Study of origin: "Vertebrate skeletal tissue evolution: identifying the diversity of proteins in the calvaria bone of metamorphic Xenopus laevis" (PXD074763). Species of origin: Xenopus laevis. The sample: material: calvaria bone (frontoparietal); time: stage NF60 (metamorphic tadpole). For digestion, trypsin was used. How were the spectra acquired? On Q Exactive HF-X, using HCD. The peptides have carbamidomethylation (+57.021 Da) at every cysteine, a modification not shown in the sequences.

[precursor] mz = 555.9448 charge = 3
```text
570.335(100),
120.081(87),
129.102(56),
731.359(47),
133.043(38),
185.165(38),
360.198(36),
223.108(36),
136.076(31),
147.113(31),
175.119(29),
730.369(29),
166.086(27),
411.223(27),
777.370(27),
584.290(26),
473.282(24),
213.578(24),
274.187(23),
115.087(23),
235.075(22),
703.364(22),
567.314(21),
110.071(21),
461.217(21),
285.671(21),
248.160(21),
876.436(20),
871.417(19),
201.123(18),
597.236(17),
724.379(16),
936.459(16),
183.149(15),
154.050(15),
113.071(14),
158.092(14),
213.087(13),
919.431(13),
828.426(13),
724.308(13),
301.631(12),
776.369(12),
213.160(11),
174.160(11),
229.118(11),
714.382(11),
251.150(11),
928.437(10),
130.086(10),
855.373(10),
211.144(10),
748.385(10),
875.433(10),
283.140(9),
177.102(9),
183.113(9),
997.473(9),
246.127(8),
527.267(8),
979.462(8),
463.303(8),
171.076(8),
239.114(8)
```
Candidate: VILHTCPDCPIANR
P(correct): 99%
Mods: only the fixed ones | Formula: C70H116N22O21S2 | Theoretical neutral mass: 1664.8127 Da | Explained intensity: 32% | Observed mass: 1664.813 Da | Order not fixed by the main ion series: V1-I2, L3-H4, T5-C6, A12-N13
Identified fragments: {"110.071": "immonium H", "133.043": "immonium C(cam)", "158.092": "y1-NH3", "175.119": "y1", "185.165": "a2", "213.160": "b2", "285.671": "y5++", "360.198": "y3", "411.223": "b7++", "463.303": "b4", "473.282": "y4", "570.335": "y5", "724.379": "b6", "730.369": "y6", "936.459": "b8"}